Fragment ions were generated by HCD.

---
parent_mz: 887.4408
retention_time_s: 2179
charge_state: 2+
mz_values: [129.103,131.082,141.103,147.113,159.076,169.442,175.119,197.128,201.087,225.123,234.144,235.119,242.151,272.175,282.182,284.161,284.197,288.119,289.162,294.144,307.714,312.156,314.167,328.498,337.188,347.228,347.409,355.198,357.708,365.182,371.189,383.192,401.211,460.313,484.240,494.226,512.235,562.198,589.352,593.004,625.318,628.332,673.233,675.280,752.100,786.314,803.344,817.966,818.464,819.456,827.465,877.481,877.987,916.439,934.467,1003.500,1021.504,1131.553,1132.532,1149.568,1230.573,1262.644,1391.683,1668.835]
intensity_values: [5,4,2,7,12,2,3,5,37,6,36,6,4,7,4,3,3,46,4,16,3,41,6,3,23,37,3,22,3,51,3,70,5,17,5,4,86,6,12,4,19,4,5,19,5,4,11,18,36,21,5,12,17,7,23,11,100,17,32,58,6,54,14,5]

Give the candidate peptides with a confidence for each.
(pyro)-QLSAELQSDTEEILSK
Certainty: 0.99
Other candidates: none found

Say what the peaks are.
129.103 (y1-H2O), 131.082 (int. SA-CO), 147.113 (y1), 159.076 (int. SA), 197.128 (a2), 201.087 (int. AE), 225.123 (b2), 234.144 (y2), 242.151 (int. LQ), 284.161 (a3), 288.119 (int. SAE), 294.144 (b3-H2O), 312.156 (b3), 347.228 (y3), 355.198 (a4), 365.182 (b4-H2O), 371.189 (int. ELQ), 383.192 (b4), 460.313 (y4), 484.240 (a5), 494.226 (b5-H2O), 512.235 (b5), 589.352 (y5), 625.318 (b6), 819.456 (y7), 934.467 (y8), 1003.500 (y9-H2O), 1021.504 (y9), 1131.553 (y10-H2O), 1132.532 (y10-NH3), 1149.568 (y10), 1262.644 (y11), 1391.683 (y12)

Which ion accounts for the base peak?
The ion y9 gives the peak at m/z 1021.504; it corresponds to the last 9 residues (SDTEEILSK), charge 1+.

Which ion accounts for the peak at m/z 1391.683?
Peak at m/z 1391.683, assigned y12: the last 12 residues (ELQSDTEEILSK), charge 1+.

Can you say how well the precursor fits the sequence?
The calculated m/z is 887.4413, so the error is -0.5 ppm.